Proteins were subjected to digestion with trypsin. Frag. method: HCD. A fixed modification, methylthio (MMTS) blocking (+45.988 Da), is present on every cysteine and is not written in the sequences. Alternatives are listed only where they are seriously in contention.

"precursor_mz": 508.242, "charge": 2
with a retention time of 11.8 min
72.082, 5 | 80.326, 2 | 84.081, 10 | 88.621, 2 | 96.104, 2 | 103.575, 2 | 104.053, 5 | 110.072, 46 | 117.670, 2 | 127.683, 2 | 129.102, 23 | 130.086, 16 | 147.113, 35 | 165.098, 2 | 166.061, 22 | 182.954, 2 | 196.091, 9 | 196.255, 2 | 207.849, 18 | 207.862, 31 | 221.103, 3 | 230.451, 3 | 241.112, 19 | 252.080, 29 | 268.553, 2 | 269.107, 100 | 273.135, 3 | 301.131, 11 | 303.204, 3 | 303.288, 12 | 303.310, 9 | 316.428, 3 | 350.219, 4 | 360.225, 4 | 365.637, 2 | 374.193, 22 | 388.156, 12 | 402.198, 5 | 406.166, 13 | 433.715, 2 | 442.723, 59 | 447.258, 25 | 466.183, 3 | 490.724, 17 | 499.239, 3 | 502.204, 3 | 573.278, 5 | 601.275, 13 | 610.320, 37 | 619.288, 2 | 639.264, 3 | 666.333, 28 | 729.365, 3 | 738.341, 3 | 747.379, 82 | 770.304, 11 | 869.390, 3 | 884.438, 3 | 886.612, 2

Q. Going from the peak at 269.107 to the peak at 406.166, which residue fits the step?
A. Taking the difference yields 137.059, in agreement with histidine (H), residue mass 137.059.

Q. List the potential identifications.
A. MHHYSGGVK - 99%

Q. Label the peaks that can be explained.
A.
y1	147.113
y3	303.204
y4	360.225
y5	447.258
y6	610.320
y7	747.379
y7(2+)	374.193
y8	884.438
y8(2+)	442.723
b2	269.107
b3	406.166
b7	770.304
y1-H2O	129.102
y1-NH3	130.086
y7-H2O	729.365
y8-H2O(2+)	433.715
b3-H2O	388.156
a2	241.112
precursor-H2O(2+)	499.239
int. HY-CO	273.135
int. HY	301.131
immonium V	72.082
immonium K-NH3	84.081
immonium M	104.053
immonium H	110.072